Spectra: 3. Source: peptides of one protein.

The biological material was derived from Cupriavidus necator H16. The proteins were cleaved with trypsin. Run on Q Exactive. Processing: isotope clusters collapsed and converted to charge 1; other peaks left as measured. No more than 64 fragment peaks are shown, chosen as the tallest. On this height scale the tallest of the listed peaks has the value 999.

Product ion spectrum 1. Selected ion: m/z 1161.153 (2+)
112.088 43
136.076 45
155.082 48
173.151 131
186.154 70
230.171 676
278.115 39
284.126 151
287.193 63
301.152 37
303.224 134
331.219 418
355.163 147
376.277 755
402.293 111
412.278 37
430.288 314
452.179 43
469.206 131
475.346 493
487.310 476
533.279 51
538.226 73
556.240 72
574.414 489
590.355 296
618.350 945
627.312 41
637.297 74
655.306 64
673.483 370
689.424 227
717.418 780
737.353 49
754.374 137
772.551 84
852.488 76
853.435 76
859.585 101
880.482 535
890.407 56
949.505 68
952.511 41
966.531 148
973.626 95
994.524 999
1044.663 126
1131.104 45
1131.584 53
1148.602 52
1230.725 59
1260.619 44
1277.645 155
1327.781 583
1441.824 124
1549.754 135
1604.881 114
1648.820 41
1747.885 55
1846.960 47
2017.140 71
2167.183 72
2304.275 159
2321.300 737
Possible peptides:
1. [TMT6plex]-TVGMVYNPGEANSVVVVK[TMT6plex] | 99%
Fragment matches: [(136.076, "Imm-Y"), (155.082, "internal-PG"), (230.171, "cleaved tag"), (278.115, "internal-YN"), (284.126, "internal-PGE"), (301.152, "internal-NSV"), (303.224, "a1"), (331.219, "b1"), (355.163, "internal-PGEA"), (376.277, "y1"), (402.293, "a2"), (412.278, "b2-H2O"), (430.288, "b2"), (469.206, "internal-PGEAN"), (475.346, "y2"), (487.310, "b3"), (556.240, "internal-PGEANS"), (574.414, "y3"), (590.355, "a4"), (618.350, "b4"), (673.483, "y4"), (689.424, "a5"), (717.418, "b5"), (772.551, "y5"), (852.488, "y14++"), (859.585, "y6"), (880.482, "b6"), (966.531, "a7"), (973.626, "y7"), (994.524, "b7"), (1044.663, "y8"), (1131.584, "b9-NH3"), (1148.602, "b9"), (1230.725, "y10"), (1260.619, "b10-NH3"), (1277.645, "b10"), (1327.781, "y11"), (1441.824, "y12"), (1549.754, "b13"), (1604.881, "y13"), (1648.820, "b14"), (1747.885, "b15"), (1846.960, "b16"), (2321.300, "precursor")]

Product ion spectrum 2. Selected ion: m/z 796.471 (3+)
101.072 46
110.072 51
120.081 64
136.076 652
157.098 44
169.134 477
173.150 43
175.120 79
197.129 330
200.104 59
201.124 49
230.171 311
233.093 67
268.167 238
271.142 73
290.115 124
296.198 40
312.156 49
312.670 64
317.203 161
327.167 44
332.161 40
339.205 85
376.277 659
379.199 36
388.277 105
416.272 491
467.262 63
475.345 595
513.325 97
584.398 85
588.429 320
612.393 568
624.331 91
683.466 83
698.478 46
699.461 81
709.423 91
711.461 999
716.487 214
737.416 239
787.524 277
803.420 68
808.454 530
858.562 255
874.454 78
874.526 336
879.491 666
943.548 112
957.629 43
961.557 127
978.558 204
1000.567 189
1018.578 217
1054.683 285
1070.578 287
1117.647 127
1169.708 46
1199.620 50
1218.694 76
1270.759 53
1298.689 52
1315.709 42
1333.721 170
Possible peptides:
1. [TMT6plex]-SVPVVYSGVTDPVAAQLVK[TMT6plex] | 99%
Fragment matches: [(101.072, "Imm-Q"), (136.076, "Imm-Y"), (157.098, "internal-GV"), (169.134, "internal-VP-CO"), (197.129, "internal-VP"), (200.104, "internal-AQ"), (201.124, "internal-VT"), (230.171, "cleaved tag"), (268.167, "internal-PVA"), (271.142, "internal-AAQ"), (296.198, "internal-VPV"), (312.156, "internal-DPV"), (317.203, "b1"), (339.205, "internal-PVAA"), (376.277, "y1"), (388.277, "a2"), (416.272, "b2"), (467.262, "internal-PVAAQ"), (475.345, "y2"), (513.325, "b3"), (584.398, "a4"), (588.429, "y3"), (612.393, "b4"), (683.466, "a5"), (698.478, "y4-H2O"), (699.461, "y4-NH3"), (711.461, "b5"), (716.487, "y4"), (787.524, "y5"), (858.562, "y6"), (874.526, "b6"), (943.548, "b7-H2O"), (957.629, "y7"), (961.557, "b7"), (1000.567, "b8-H2O"), (1018.578, "b8"), (1054.683, "y8"), (1117.647, "b9"), (1169.708, "y9"), (1218.694, "b10"), (1270.759, "y10"), (1315.709, "b11-H2O"), (1333.721, "b11")]

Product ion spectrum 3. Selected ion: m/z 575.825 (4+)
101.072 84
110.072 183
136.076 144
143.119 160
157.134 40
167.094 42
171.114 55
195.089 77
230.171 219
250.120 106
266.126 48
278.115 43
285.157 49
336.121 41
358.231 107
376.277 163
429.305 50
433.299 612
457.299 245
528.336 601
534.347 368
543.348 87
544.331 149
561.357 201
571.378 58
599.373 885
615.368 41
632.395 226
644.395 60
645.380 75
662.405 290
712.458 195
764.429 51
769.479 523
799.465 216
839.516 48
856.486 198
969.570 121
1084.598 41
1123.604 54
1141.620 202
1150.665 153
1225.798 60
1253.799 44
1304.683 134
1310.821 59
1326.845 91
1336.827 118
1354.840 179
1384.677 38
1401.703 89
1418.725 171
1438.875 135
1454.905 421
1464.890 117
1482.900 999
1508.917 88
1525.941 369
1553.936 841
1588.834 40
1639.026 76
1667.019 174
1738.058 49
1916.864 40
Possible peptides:
1. [TMT6plex]-GAVAALGINYGDLGHQTGK[TMT6plex] | 99%
Fragment matches: [(101.072, "Imm-Q"), (110.072, "Imm-H"), (136.076, "Imm-Y"), (143.119, "internal-AV-CO"), (167.094, "internal-GH-CO"), (171.114, "internal-AV"), (195.089, "internal-GH"), (230.171, "cleaved tag"), (250.120, "internal-NY-CO"), (266.126, "internal-HQ"), (278.115, "internal-NY"), (285.157, "internal-GIN"), (336.121, "internal-YGD"), (358.231, "b2"), (376.277, "y1"), (429.305, "a3"), (433.299, "y2"), (457.299, "b3"), (528.336, "b4"), (534.347, "y3"), (571.378, "a5"), (599.373, "b5"), (644.395, "y4-H2O"), (645.380, "y4-NH3"), (662.405, "y4"), (712.458, "b6"), (769.479, "b7"), (799.465, "y5"), (856.486, "y6"), (969.570, "y7"), (1084.598, "y8"), (1123.604, "y9-H2O"), (1141.620, "y9"), (1304.683, "y10"), (1401.703, "y11-NH3"), (1418.725, "y11"), (1588.834, "y13")]

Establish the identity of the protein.
ABC transporter substrate-binding protein (H16_A1399, Q0KBT6).

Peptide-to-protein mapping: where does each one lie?
SVPVVYSGVTDPVAAQLVK (112-130), TVGMVYNPGEANSVVVVK (164-181), GAVAALGINYGDLGHQTGK (256-274).

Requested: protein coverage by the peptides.
Coverage = 56/325 residues = 17%.